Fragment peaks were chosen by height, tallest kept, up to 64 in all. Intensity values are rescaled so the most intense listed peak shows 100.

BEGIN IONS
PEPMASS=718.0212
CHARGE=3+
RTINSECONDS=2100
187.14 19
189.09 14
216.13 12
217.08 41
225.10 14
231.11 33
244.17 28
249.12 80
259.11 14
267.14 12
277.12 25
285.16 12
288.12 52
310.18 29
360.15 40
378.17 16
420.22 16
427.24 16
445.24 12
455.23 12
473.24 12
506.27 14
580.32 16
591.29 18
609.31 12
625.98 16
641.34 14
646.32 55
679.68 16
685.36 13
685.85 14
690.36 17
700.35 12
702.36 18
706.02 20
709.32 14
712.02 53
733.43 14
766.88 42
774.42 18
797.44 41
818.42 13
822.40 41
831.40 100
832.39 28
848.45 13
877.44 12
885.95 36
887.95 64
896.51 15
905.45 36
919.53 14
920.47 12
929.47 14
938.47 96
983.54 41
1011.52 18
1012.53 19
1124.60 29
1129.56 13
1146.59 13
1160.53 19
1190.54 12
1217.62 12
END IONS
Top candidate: EFTLEEEDKEKKPEWSK (confidence 99%)
Error: +2.1 ppm
Backbone bonds with an ion: 9 of 16
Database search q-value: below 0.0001
Precursor neutral mass: 2151.042 Da
Assigned peaks: 420.22 -> y3 +WSK, 646.32 -> y5 +PE, 774.42 -> y6 +K, 580.32 -> y9^2 +KEK, 702.36 -> y11^2 +ED, 766.88 -> y12^2 +E, 831.40 -> y13^2 +E, 887.95 -> y14^2 +L, 938.47 -> y15^2 +T, 625.98 -> y15^3, 277.12 -> b2 +EF, 378.17 -> b3 +T, 216.13 -> y2-H2O, 822.40 -> y13-H2O^2, 929.47 -> y15-H2O^2, 259.11 -> b2-H2O, 360.15 -> b3-H2O, 473.24 -> b4-H2O, 249.12 -> a2, 712.02 -> prec-H2O^3

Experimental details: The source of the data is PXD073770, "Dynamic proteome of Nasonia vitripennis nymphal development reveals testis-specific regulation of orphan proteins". The origin of the sample is Nasonia vitripennis. The proteins were cleaved with trypsin. The mass spectrometer was Q Exactive HF.